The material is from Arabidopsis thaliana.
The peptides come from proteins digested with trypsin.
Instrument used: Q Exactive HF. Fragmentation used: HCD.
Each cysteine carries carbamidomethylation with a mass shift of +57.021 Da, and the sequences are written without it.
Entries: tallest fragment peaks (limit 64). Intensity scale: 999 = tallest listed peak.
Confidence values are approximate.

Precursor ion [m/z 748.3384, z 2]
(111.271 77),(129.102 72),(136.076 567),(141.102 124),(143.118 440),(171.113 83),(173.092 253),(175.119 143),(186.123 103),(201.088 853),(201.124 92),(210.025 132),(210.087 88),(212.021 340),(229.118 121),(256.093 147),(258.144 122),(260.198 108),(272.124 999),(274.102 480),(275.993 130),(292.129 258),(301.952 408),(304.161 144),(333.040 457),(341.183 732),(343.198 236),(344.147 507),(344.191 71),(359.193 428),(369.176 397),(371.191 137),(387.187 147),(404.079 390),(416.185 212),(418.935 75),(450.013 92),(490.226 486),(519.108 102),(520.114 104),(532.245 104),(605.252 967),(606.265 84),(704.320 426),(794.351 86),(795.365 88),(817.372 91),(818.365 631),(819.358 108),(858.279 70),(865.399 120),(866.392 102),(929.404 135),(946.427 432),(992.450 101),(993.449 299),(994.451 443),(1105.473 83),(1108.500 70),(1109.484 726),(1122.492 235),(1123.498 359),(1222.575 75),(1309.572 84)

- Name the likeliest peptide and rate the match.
  1. ESGIYQNVN[Deamidated]GEER, very strong

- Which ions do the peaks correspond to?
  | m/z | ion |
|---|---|
| 136.076 | immonium Y |
| 143.118 | internal GI-CO |
| 171.113 | internal GI |
| 175.119 | y1 |
| 256.093 | b3-H2O |
| 258.144 | internal SGI |
| 272.124 | internal VN[Deamidated]G |
| 274.102 | b3 |
| 292.129 | internal YQ |
| 304.161 | y2 |
| 344.147 | y6-NH3++ |
| 359.193 | a4 |
| 369.176 | b4-H2O |
| 387.187 | b4 |
| 490.226 | y4 |
| 532.245 | b5-H2O |
| 605.252 | y5 |
| 704.320 | y6 |
| 818.365 | y7 |
| 929.404 | y8-NH3 |
| 946.427 | y8 |
| 1109.484 | y9 |
| 1222.575 | y10 |